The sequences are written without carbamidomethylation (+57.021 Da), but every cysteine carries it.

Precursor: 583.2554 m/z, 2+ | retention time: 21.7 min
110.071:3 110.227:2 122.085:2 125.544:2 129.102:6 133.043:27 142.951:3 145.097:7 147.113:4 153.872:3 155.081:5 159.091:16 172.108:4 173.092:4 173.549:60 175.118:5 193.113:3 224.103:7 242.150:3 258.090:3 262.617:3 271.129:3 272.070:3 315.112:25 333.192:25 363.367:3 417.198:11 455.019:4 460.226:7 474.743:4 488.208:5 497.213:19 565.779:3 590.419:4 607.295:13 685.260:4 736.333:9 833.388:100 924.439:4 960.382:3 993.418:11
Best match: ATCPEFNGNR
Reliability: very high, 99%
Calculated mass: 1164.4982 Da
Mass error: -1.7 ppm
Bond coverage: 6 of 9
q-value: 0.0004
Neutral mass: 1164.496 Da
Residues the ladder does not order: A1-T2, N7-N9
Peak labels:
  133.04 immonium C(cam)
  145.10 a2
  155.08 b2-H2O
  173.09 b2
  175.12 y1
  258.09 int CP
  315.11 b3-H2O
  417.20 y7++
  460.23 y4
  488.21 y8-H2O++
  497.21 y8++
  607.30 y5
  736.33 y6
  833.39 y7
  993.42 y8

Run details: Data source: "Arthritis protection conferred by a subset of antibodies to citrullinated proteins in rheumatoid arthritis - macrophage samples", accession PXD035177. Source species: Mus musculus. Sample conditions: material: macrophage protein extract; treatment: LPS stimulation overnight; dose: 500 ng/ml LPS; extract: immunoprecipitation with biotinylated monoclonal antibody. The protease here was trypsin. Mass spectrometer: Orbitrap Fusion Lumos. Fragmentation method: HCD.